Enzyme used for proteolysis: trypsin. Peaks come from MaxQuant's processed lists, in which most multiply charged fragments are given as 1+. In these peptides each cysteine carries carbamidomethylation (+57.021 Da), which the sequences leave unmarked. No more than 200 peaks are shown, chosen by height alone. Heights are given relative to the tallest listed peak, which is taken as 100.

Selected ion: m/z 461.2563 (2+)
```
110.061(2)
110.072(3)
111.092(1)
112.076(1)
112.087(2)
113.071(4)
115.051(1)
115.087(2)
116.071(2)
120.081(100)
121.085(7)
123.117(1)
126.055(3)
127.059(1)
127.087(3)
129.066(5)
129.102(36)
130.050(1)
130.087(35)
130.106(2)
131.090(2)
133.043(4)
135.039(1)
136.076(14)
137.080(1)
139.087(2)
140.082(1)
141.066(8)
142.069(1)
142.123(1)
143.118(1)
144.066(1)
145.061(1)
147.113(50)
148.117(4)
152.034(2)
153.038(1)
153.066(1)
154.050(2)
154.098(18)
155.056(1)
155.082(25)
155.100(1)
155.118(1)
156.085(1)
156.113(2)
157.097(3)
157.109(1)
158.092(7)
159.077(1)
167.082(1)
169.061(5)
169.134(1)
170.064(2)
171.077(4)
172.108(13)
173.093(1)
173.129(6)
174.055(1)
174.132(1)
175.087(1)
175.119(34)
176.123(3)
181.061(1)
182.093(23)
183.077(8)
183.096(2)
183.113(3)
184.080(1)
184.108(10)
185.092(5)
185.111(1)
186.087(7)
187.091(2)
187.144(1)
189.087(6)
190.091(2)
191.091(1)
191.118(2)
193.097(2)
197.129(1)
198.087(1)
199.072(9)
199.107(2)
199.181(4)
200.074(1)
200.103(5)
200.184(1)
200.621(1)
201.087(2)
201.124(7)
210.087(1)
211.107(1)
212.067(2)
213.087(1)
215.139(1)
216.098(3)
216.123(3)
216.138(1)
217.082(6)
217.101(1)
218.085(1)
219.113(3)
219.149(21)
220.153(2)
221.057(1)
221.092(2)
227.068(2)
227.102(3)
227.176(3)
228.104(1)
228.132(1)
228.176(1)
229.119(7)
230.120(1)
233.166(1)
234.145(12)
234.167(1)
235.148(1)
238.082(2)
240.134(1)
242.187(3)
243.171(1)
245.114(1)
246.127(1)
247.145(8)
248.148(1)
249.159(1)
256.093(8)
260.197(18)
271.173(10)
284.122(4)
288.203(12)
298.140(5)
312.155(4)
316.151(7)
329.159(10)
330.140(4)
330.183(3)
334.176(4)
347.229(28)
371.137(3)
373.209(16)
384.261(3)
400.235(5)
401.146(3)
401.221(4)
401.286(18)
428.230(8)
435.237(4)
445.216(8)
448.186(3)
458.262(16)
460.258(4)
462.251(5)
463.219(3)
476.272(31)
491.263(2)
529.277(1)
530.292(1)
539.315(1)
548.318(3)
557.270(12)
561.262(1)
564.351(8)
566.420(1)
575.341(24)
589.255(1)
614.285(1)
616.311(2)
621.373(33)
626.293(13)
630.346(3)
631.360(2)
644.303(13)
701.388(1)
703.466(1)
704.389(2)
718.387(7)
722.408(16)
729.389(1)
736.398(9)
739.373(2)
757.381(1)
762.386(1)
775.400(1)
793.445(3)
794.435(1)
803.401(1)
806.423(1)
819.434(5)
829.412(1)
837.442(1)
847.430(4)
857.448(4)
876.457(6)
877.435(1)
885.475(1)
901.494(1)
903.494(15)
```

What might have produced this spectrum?
QAFVESLK - almost certain

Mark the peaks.
- immonium F, 120.081
- immonium F+i, 121.085
- y1-H2O, 129.102
- y1-NH3, 130.087
- y1-H2O+i, 130.106
- y1-NH3+i, 131.090
- y1, 147.113
- y1+i, 148.117
- a2, 172.108
- int(SL-CO), 173.129
- int(SL-CO)+i, 174.132
- b2-H2O, 182.093
- b2-NH3, 183.077
- b2-H2O+i, 183.096
- int(SL-H2O), 183.113
- b2-NH3+i, 184.080
- int(ES-CO), 189.087
- int(AF-CO), 191.118
- int(ES-H2O), 199.072
- int(ES-H2O)+i, 200.074
- b2, 200.103
- int(SL), 201.124
- int(VE-H2O), 211.107
- int(ES), 217.082
- int(ES)+i, 218.085
- int(AF), 219.113
- int(FV-CO), 219.149
- int(FV-CO)+i, 220.153
- int(VE), 229.119
- int(VE)+i, 230.120
- y2-H2O, 242.187
- y2-NH3, 243.171
- int(FV), 247.145
- int(FV)+i, 248.148
- y2, 260.197
- int(VES-H2O), 298.140
- int(VES), 316.151
- b3-H2O, 329.159
- y3, 347.229
- b4-H2O, 428.230
- y4-H2O, 458.262
- int(FVES), 463.219
- y4, 476.272
- b5-H2O, 557.270
- y5, 575.341
- b6-H2O, 644.303
- y6, 722.408
- b7-H2O, 757.381
- b7, 775.400
- y7, 793.445

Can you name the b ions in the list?
b2 and b7.

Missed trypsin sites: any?
None were missed.

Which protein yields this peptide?
SFRICE_025813 (LOC118264679, A0A2H1W9H6, Spodoptera frugiperda), residues 62 to 69.

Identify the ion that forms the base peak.
m/z 120.081 represents immonium F, namely the immonium ion of phenylalanine.